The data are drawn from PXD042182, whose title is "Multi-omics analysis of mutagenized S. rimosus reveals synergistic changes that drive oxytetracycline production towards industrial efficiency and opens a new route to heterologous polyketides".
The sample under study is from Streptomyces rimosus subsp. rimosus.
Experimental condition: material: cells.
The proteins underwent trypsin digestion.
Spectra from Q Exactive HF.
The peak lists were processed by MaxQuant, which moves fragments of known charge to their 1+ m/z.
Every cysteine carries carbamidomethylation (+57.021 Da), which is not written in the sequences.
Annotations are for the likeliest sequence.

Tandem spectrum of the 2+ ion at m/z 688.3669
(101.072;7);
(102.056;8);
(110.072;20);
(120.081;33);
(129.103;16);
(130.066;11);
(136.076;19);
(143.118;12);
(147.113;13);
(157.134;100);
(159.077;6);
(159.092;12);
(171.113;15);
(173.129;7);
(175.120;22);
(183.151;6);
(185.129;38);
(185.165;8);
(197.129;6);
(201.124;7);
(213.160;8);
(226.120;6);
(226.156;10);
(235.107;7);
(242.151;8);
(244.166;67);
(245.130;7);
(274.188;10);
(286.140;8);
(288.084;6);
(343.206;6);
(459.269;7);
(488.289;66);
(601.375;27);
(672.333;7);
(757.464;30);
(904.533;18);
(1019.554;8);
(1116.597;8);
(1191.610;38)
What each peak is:
y1 147.11
y2 244.17
y4 488.29
y5 601.38
y7 757.46
y8 904.53
y9 1019.55
y11 1191.61
b2 185.13
b3 242.15
y1-H2O 129.10
y2-H2O 226.16
a2 157.13
internal LG-CO 143.12
internal LG 171.11
internal VL-CO 185.17
internal VL 213.16
internal PF 245.13
internal LGD 286.14
internal GDD 288.08
Imm-F 120.08
Best match: ALGDDFGVLPFPK (0.99)
Calculated monoisotopic mass: 1374.7184 Da
Precursor error: +0.6 ppm
Bonds covered: 9 of 12
From protein: ABC transporter-binding protein (SRIMR7_27695, A0ABY3Z724)
Residues: 284-296
Organism: Streptomyces rimosus
Residues whose order the peaks leave open: A1-L2, G7-V8, P10-F11